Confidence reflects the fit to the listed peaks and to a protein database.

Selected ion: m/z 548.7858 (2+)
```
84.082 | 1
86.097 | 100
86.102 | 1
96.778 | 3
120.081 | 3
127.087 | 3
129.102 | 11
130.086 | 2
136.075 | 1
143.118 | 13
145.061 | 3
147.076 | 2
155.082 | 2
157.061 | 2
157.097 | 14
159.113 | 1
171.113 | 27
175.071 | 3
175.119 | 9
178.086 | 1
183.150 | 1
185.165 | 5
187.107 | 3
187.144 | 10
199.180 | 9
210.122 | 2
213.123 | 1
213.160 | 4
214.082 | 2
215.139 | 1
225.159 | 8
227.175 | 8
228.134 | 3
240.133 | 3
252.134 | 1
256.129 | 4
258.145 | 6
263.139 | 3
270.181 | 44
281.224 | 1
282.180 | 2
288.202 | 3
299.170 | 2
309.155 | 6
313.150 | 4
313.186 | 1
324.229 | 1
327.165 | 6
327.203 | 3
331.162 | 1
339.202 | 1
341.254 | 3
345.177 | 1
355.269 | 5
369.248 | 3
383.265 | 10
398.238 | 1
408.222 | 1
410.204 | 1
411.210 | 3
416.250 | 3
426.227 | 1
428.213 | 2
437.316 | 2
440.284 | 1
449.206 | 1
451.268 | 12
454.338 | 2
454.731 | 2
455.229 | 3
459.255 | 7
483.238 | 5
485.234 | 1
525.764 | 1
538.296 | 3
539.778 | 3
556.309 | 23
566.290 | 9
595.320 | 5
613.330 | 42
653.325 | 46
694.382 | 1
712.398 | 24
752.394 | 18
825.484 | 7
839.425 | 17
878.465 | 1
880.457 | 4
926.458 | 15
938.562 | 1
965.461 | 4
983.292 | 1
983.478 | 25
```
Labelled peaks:
| m/z | ion |
|---|---|
| 86.10 | imm(L/I) |
| 136.08 | imm(Y) |
| 143.12 | a2 |
| 145.06 | int GS |
| 147.08 | int SS-CO |
| 157.06 | int SS-H2O |
| 159.11 | int SV-CO |
| 171.11 | b2 |
| 175.07 | int SS |
| 175.12 | y1 |
| 187.11 | int SV |
| 240.13 | b3-H2O |
| 258.15 | b3 |
| 288.20 | y2 |
| 327.17 | y5++ |
| 331.16 | int GSSV |
| 345.18 | b4 |
| 411.21 | y7-H2O++ |
| 451.27 | y3 |
| 454.73 | y8-H2O++ |
| 483.24 | y9-H2O++ |
| 539.78 | p-H2O++ |
| 566.29 | y4 |
| 653.33 | y5 |
| 752.39 | y6 |
| 839.43 | y7 |
| 926.46 | y8 |
| 965.46 | y9-H2O |
| 983.48 | y9 |
First choice: LGSSVSDYIR
Conf.: 99%
Runners-up: none close
Modified residues: none; Molecular formula: C47H77N13O17; Precursor mass error: +0.9 ppm; Backbone bonds with an ion: 9 of 9; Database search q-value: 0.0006

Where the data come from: Digestion of the proteins employed trypsin. Tandem mass spectra were obtained on Q Exactive by means of HCD fragmentation.